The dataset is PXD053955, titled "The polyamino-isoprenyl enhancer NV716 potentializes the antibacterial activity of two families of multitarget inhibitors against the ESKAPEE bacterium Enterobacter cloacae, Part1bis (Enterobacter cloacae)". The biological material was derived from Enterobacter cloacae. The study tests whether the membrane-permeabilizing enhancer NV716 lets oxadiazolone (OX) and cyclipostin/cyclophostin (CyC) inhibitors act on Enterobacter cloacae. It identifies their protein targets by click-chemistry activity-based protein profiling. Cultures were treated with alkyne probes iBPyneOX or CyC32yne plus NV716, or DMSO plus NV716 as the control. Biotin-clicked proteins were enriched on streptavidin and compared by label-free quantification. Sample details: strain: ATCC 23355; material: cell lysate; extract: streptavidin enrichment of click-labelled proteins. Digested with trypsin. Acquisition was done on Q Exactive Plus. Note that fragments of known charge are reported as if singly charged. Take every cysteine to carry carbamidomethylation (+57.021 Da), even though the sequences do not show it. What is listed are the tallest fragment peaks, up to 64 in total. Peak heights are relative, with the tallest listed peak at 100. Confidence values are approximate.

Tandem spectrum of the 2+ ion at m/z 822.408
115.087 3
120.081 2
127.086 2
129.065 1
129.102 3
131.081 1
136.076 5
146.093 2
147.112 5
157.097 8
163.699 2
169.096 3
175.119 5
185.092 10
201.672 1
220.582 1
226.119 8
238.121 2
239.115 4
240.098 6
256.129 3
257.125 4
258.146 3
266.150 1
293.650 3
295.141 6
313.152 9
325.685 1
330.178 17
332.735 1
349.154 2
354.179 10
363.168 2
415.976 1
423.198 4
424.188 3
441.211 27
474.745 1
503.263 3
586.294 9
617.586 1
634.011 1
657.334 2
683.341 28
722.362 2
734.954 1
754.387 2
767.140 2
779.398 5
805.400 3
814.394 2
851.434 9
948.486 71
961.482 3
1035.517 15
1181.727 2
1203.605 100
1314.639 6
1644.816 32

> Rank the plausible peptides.
SPQQPASPPAPFYEK (high, 99%)

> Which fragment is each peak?
120.08 [imm(F)], 129.10 [y1-H2O], 136.08 [imm(Y)], 147.11 [y1], 157.10 [a2], 169.10 [PA internal], 185.09 [b2], 226.12 [PQ internal], 238.12 [PAS-H2O internal], 256.13 [PAS internal], 257.13 [QQ internal], 258.15 [y2-H2O], 266.15 [PPA internal], 295.14 [b3-H2O], 313.15 [b3], 354.18 [PQQ internal], 423.20 [b4-H2O], 424.19 [b4-NH3], 441.21 [b4], 474.75 [y8²⁺], 586.29 [y4], 657.33 [y12-H2O²⁺], 683.34 [y5], 754.39 [y6], 851.43 [y7], 948.49 [y8], 961.48 [b10], 1035.52 [y9], 1203.61 [y11], 1314.64 [y12-NH3]